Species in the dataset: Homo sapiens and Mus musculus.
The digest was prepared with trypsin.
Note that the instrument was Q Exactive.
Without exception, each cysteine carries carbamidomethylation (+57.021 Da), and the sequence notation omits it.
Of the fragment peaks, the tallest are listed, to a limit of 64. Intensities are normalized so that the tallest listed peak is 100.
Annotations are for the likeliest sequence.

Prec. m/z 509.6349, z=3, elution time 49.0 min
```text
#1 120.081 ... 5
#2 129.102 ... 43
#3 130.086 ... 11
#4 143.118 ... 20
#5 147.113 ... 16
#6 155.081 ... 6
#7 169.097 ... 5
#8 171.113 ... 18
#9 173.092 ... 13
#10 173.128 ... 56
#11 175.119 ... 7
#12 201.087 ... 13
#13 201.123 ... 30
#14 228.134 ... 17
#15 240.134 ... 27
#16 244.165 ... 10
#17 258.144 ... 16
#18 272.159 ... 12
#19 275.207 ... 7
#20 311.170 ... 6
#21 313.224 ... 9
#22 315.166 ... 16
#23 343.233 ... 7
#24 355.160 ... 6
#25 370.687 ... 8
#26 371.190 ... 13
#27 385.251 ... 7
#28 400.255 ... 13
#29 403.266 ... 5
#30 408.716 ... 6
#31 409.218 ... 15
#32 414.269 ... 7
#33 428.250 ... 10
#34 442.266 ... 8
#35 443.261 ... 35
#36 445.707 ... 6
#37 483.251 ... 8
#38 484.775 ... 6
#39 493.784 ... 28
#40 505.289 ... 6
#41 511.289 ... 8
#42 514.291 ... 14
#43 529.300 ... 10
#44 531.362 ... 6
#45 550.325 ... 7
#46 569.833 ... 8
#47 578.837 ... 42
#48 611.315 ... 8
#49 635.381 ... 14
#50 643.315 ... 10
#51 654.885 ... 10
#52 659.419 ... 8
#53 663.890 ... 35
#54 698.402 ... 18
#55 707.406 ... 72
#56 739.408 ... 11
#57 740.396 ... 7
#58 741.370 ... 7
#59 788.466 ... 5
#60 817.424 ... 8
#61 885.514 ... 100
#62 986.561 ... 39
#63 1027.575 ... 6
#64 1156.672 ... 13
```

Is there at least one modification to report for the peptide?
No.

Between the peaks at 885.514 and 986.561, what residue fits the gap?
Delta = 101.047; match: threonine (T) (residue mass 101.048).

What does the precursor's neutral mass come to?
First m/z − 1.00728, then × 3: 1525.883 Da.

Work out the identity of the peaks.
147.113 [y1]; 275.207 [y2]; 403.266 [y3]; 531.362 [y4]; 659.419 [y5]; 788.466 [y6]; 885.514 [y7]; 443.261 [y7++]; 986.561 [y8]; 493.784 [y8++]; 550.325 [y9++]; 1156.672 [y10]; 578.837 [y10++]; 635.381 [y11++]; 663.890 [y12++]; 707.406 [y13++]; 201.123 [b2]; 258.144 [b3]; 428.250 [b5]; 129.102 [y1-H2O]; 130.086 [y1-NH3]; 484.775 [y8-H2O++]; 569.833 [y10-H2O++]; 654.885 [y12-H2O++]; 698.402 [y13-H2O++]; 240.134 [b3-H2O]; 173.128 [a2]; 400.255 [a5]; 143.118 [GL-CO internal]; 171.113 [GL internal]; 228.134 [GLG internal]; 272.159 [GLT internal]; 315.166 [SGLG internal]; 355.160 [PEQ internal]; 611.315 [PEQKQ internal]; 739.408 [PEQKQK internal]

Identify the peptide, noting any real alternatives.
ISGLGLTPEQKQKK
Est. probability: 99%
Close rivals: n/a

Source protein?
Apoptosis-inducing factor 1, mitochondrial (AIFM1, O95831, Homo sapiens), residues 99 to 112.

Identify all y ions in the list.
y1, y2, y3, y4, y5, y6, y7, y8, y9, y10, y11, y12 and y13.